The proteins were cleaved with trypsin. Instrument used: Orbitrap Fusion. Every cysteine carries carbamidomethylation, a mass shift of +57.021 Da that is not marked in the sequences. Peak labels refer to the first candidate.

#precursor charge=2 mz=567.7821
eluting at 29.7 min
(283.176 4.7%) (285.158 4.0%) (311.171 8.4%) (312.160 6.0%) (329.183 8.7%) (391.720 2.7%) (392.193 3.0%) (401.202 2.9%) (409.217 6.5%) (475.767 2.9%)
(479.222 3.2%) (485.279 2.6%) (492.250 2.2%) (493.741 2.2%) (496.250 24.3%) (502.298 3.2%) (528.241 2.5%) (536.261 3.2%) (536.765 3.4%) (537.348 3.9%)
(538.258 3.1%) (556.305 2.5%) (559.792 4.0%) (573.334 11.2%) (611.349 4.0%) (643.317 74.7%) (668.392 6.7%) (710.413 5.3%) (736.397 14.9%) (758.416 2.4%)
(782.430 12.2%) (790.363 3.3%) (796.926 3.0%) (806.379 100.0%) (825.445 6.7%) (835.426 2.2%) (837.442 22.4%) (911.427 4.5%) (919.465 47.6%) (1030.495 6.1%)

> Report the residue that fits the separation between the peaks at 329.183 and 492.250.
The gap is 163.067, which matches tyrosine (Y), residue mass 163.063.

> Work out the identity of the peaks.
311.171 b3-18
312.160 b3-17
329.183 b3
392.193 y3-17
409.217 y3
479.222 y4-17
492.250 b4
496.250 y4
643.317 y5
806.379 y6
919.465 y7

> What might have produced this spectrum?
NTLYFSYAR
Probability: 99%

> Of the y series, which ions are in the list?
y3, y4, y5, y6 and y7.

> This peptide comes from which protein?
Iron complex outermembrane recepter protein (SAMN02927916_0333, A0ABY0L5E4, Flavobacterium anhuiense), residues 497 to 505; number of other genes with the same peptide: 2.

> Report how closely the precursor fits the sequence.
Against the calculated m/z of 567.7826, the error is -0.8 ppm.